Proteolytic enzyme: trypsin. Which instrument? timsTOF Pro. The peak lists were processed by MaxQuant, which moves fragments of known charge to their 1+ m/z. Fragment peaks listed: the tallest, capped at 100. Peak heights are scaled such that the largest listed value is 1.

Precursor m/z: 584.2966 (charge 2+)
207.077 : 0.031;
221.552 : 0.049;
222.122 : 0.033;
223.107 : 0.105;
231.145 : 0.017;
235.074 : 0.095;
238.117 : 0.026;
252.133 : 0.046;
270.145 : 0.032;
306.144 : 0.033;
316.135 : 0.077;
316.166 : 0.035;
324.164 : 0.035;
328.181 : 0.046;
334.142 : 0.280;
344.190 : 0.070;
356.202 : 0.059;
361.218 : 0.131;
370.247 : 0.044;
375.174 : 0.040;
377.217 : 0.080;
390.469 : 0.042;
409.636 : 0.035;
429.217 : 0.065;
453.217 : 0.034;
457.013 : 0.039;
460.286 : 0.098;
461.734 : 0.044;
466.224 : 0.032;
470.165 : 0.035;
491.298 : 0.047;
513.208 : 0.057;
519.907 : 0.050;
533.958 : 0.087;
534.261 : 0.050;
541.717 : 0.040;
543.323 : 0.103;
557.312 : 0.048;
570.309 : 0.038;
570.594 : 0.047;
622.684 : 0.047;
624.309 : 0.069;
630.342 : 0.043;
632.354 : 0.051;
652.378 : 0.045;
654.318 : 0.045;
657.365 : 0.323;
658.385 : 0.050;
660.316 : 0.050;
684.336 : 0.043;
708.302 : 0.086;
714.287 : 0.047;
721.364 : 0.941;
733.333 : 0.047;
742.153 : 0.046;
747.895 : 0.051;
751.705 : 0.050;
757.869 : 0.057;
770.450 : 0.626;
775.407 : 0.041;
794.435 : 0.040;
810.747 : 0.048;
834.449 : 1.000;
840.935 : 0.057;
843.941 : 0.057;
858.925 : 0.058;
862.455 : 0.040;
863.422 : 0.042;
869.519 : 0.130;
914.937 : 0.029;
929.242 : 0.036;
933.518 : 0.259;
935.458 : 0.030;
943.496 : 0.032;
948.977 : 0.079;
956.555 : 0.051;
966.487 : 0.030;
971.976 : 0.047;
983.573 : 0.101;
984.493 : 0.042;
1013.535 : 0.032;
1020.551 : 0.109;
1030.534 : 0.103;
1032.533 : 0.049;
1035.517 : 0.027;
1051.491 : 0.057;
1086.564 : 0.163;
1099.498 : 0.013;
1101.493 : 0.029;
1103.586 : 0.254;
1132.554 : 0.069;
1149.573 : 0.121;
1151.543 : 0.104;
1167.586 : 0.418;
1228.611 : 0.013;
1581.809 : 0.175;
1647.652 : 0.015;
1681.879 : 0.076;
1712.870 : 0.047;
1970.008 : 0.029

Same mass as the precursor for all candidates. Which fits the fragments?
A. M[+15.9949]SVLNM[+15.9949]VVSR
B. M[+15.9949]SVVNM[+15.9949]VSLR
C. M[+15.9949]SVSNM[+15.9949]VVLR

Result: A, M[+15.9949]SVLNM[+15.9949]VVSR.

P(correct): 99%
Assigned peaks: a2 (207.077) | b2 (235.074) | b3-CH4SO (270.145) | a3 (306.144) | b3-H2O (316.135) | b3 (334.142) | y3-NH3 (344.190) | y3 (361.218) | b4-H2O (429.217) | y4 (460.286) | y5-CH4SO (543.323) | y6-CH4SO (657.365) | b6 (708.302) | y6 (721.364) | y7-CH4SO (770.450) | y7 (834.449) | y8-CH4SO (869.519) | y8 (933.518) | y9-CH4SO (956.555) | y9 (1020.551) | precursor (1167.586)